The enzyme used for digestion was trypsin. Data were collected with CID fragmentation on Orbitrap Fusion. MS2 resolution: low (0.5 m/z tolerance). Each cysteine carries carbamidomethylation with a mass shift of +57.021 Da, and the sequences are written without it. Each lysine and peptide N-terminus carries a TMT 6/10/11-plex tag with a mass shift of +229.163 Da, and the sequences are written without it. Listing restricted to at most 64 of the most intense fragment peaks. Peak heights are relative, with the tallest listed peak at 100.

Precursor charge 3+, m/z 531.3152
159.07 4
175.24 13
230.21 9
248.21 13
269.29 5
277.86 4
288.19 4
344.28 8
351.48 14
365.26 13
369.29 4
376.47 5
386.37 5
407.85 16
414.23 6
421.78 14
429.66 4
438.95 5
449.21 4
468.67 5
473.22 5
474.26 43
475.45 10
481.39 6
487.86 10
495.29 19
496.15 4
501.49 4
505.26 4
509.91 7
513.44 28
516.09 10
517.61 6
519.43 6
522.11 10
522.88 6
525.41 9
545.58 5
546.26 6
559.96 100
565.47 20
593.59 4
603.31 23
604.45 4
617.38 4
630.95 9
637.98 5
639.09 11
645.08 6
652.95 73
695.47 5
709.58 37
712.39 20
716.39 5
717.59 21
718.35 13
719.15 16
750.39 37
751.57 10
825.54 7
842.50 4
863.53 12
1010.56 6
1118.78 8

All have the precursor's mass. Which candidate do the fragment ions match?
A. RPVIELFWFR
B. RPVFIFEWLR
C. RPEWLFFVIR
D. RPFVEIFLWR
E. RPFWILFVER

Answer: B
A count of matched b and y ions gives 6 for A, 16 for B, 6 for C, 10 for D and 6 for E.

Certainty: 99%
Peak identities: 559.96 b7^2+, 652.95 b8^2+, 474.26 y3, 709.58 b9^2+, 750.39 y5, 603.31 y4, 712.39 b4-17, 495.29 b6^2+, 421.78 b5^2+, 365.26 b4^2+, 175.24 y1, 863.53 y6, 751.57 y5 isotope, 475.45 y3 isotope, 525.41 parent-18^3+, 1118.78 b7, 825.54 b5-17, 546.26 y8-18^2+, 1010.56 y7, 386.37 b1, 842.50 b5, 604.45 y4 isotope, 288.19 y2, 159.07 W immonium